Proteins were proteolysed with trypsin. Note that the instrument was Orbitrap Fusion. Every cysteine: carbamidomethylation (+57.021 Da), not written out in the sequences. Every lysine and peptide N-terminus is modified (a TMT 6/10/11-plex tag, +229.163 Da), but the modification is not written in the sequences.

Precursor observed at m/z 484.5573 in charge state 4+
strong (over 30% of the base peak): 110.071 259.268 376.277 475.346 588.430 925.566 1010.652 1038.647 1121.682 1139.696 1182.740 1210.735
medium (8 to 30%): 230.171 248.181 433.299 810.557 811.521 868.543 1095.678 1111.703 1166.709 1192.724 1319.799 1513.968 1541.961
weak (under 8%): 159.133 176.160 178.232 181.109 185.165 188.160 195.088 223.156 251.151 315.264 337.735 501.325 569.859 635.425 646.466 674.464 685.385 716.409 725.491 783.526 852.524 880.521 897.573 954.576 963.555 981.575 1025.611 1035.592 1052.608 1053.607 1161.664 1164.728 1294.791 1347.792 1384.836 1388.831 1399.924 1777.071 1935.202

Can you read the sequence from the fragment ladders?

The precursor ion at m/z 484.5573 carries charge 4+, so its neutral mass is 1934.200 Da.

y ladder, read from the C-terminal end, beginning with water plus a proton (19.018):
y1 376.277: +357.259 = K(+229.16)
y2 475.346: +99.069 = V
y3 588.430: +113.084 = L/I
y4 725.491: +137.061 = H
y6 897.573: +172.082 = a gap that may be A + T (this step gives no order)
y7 1010.652: +113.079 = L/I
MH+ exceeds the last y ion by 924.56, corresponding to a stretch that the mass alone does not identify

b-ion ladder, read starting at the N-terminus, from a single proton (1.007):
b2 674.464: +673.457 = a gap that may be K(+229.16) + S, after taking off the terminal +229.16 (this step gives no order)
b3 811.521: +137.057 = H
b4 868.543: +57.022 = G
b5 925.566: +57.023 = G
b6 1038.647: +113.081 = L/I
b7 1139.696: +101.049 = T
b8 1210.735: +71.039 = A
b9 1347.792: +137.057 = H
Last b ion to MH+ minus water: 569.40 = a stretch that the mass alone does not identify

From these steps alone: <673.457>HGGLTAHLVK. L stands for leucine or isoleucine, which have the same mass.

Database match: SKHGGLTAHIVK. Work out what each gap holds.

673.457 = (tmt)-SK(tmt) (calculated 673.453)
Whole peptide: calculated 1934.203 Da, measured 1934.200.

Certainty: almost certain
Interpreted peaks: 110.07 -> immonium H | 195.09 -> HG internal | 223.16 -> HI-CO internal | 230.17 -> cleaved tag | 251.15 -> HI internal | 337.74 -> b(2)++ | 376.28 -> y(1) | 475.35 -> y(2) | 588.43 -> y(3) | 646.47 -> a(2) | 674.46 -> b(2) | 725.49 -> y(4) | 783.53 -> a(3) | 811.52 -> b(3) | 868.54 -> b(4) | 897.57 -> y(6) | 925.57 -> b(5) | 1010.65 -> y(7) | 1038.65 -> b(6) | 1111.70 -> a(7) | 1121.68 -> b(7)-H2O | 1139.70 -> b(7) | 1182.74 -> a(8) | 1192.72 -> b(8)-H2O | 1210.74 -> b(8) | 1319.80 -> a(9) | 1347.79 -> b(9)